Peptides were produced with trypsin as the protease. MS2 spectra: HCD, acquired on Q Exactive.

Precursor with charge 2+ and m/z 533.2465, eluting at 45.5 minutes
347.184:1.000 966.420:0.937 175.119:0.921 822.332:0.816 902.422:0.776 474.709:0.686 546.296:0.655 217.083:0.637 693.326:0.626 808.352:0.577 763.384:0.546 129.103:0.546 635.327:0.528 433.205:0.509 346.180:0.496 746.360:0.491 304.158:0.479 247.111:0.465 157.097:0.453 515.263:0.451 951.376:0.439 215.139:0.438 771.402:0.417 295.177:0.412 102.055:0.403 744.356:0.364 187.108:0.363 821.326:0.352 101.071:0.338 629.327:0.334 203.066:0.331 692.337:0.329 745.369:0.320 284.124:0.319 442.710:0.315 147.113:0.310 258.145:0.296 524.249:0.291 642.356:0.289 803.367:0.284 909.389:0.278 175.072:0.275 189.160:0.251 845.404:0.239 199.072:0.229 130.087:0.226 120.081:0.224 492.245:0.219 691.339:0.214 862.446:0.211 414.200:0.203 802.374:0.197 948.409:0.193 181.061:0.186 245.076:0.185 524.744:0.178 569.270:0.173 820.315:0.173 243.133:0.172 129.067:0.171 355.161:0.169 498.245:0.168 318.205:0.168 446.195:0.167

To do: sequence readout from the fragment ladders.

In neutral form, the 2+ precursor at m/z 533.2465 has a mass of 1064.478 Da.

y ions: C-terminus first, starting mass water plus a proton (19.018):
y1 175.119: +156.101 = R
y3 433.205: +258.086 = a gap consistent with E + E
y5 693.326: +260.121 = possibly L/I + M(+15.99), or P + Y (order not shown)
y6 808.352: +115.026 = D
y8 966.420: +158.068 = possibly A + S, or G + T (order not shown)
The whole peptide (MH+) lies 99.07 above the last y ion, matching V

Start at 1.007 (a proton) and follow the b series from the N-terminus:
b 157.097: +156.090 = possibly R, or G + V (order not shown)
b 258.145: +101.048 = T

The complement of y 966.420 lies 57.02 from b 157.097: G

Sequence with mass gaps: VGTD[260.121 Da][258.086 Da]R.

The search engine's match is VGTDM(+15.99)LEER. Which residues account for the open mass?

M(+15.99)L weighs 260.119, for the gap of 260.121.
EE weighs 258.085, for the gap of 258.086.
The peptide's calculated mass is 1064.481 Da.

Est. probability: 0.99
Interpreted peaks:
y8	966.420
y1	175.119
y8-CH4SO	902.422
y8-H2O^2	474.709
y5	693.326
y6	808.352
a2	129.103
y3	433.205
b2	157.097
Imm-E	102.055
y6-CH4SO	744.356
y5-CH4SO	629.327
b3	258.145
y7-CH4SO	845.404
y8-H2O	948.409
b4-H2O	355.161
y7-H2O^2	446.195